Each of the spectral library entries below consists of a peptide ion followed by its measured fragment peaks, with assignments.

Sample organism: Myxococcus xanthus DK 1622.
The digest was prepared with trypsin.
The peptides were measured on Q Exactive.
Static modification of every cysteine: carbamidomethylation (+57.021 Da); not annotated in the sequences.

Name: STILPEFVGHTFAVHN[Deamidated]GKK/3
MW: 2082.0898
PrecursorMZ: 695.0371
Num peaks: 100
147.113 11 y1
157.133 10
161.092 13 a2
169.097 2
169.134 6
171.076 12 b2-H2O
173.129 6
175.119 13
183.149 6 LP-CO internal
185.129 9
185.165 5
186.124 4 GK internal
187.145 6 TI-CO internal
189.087 27 b2
197.129 7 TI-H2O internal
199.108 7 PE-CO internal
199.180 11 IL-CO internal
201.088 2
201.124 14
207.113 5
211.145 5 LP internal
213.160 4
214.119 7
215.139 9 TI internal
217.081 2
227.103 20 PE internal
227.176 4 IL internal
229.118 7
235.108 5
243.135 2
256.166 8
272.171 4
275.208 2 y2
284.161 100 b3-H2O
284.195 5
292.130 7
302.172 36 b3
310.213 4
332.229 23 y3
374.171 21 PEF internal
415.253 5 b4
430.239 2
445.246 5
447.256 31 y4
473.240 7 PEFV internal
480.254 4
480.753 6
556.955 11
566.305 5
584.315 11 y5
598.812 6 y11++
613.315 4
639.342 4 y12-H2O++
648.844 4
667.319 9 PEFVGH internal
683.385 4 y6
706.347 5
713.372 4 y13-NH3++
721.880 8 y13++
722.385 10 y13++ isotope
732.389 9
750.361 4
754.412 6
756.405 4
761.876 9
768.367 5
771.382 5
777.393 4 y14-H2O++
786.403 5 y14++
786.906 5 y14++ isotope
816.918 5
825.922 25 y15-H2O++
828.404 2
834.929 71 y15++
865.432 2
871.425 10
882.463 5 y16-H2O++
883.465 6
891.473 17 y16++
901.496 8 y8
918.442 5
945.481 5
947.503 4
948.501 6
969.419 4
972.448 5
984.521 13 y9-H2O
1002.540 9 y9
1063.546 6
1071.509 7
1077.529 6
1085.546 8
1139.592 6 y10
1170.582 4
1178.604 5 y11-H2O
1196.616 19 y11
1222.590 10
1240.609 2
1295.686 2 y12
1337.624 8
Estimated confidence: secure, 99%